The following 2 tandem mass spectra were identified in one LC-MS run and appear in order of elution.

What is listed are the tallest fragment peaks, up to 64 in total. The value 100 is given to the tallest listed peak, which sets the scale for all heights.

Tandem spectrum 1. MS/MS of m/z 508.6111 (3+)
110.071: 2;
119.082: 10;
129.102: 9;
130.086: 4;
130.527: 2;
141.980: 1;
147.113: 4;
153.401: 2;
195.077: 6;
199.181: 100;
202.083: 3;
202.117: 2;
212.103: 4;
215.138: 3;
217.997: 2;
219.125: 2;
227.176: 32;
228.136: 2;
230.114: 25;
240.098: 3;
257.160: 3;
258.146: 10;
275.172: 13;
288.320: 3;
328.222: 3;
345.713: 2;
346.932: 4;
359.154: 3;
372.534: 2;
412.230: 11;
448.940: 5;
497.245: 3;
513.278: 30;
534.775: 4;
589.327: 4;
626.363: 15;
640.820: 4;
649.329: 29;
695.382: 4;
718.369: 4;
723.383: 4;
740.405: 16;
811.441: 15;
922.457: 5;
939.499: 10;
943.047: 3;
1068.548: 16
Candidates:
1. LLTQEQANLTHQK | 99%
Annotated peaks: 110.071 H immonium; 129.102 y1-H2O; 130.086 y1-NH3; 147.113 y1; 199.181 a2; 202.117 internal TQ-CO; 212.103 internal TQ-H2O; 215.138 internal LT; 227.176 b2; 228.136 internal NL; 230.114 internal TQ; 257.160 y2-H2O; 258.146 y2-NH3; 275.172 y2; 328.222 b3; 359.154 internal TQE; 412.230 y3; 513.278 y4; 534.775 y9++; 626.363 y5; 640.820 y11-NH3++; 649.329 y11++; 723.383 y6-NH3; 740.405 y6; 811.441 y7; 939.499 y8; 1068.548 y9

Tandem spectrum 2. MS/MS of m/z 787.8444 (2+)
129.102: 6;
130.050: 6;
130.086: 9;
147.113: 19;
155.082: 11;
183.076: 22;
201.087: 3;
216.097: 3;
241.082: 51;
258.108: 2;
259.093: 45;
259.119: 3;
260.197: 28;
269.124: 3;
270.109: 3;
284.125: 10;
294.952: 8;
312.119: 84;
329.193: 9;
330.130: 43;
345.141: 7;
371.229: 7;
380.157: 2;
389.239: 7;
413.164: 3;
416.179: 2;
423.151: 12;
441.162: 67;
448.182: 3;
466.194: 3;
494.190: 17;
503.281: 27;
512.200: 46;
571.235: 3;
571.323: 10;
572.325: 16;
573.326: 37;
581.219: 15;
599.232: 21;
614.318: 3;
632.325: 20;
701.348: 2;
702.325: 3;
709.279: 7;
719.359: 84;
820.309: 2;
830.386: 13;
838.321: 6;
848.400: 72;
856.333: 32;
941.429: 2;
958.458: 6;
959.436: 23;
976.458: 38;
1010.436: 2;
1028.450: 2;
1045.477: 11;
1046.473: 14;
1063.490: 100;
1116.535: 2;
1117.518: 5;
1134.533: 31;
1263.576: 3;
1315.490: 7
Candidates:
1. [-17.0265]-QAEEASQESENELK | 99%
Annotated peaks: 129.102 y1-H2O; 130.086 y1-NH3; 147.113 y1; 155.082 a2; 183.076 b2; 201.087 internal AE; 216.097 internal SQ; 241.082 internal EE-H2O; 258.108 internal QE; 259.093 internal EE; 260.197 y2; 284.125 a3; 312.119 b3; 330.130 internal AEE; 345.141 internal SQE; 371.229 y3-H2O; 389.239 y3; 413.164 a4; 416.179 internal EASQ; 423.151 b4-H2O; 441.162 b4; 494.190 b5-H2O; 503.281 y4; 512.200 b5; 571.235 a6; 581.219 b6-H2O; 599.232 b6; 614.318 y5-H2O; 632.325 y5; 701.348 y6-H2O; 702.325 y6-NH3; 709.279 b7-H2O; 719.359 y6; 830.386 y7-H2O; 838.321 b8-H2O; 848.400 y7; 856.333 b8; 958.458 y8-H2O; 959.436 y8-NH3; 976.458 y8; 1045.477 y9-H2O; 1046.473 y9-NH3; 1063.490 y9; 1134.533 y10; 1263.576 y11; 1315.490 b12

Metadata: The sample was taken from Homo sapiens. Tandem mass spectra were obtained by HCD.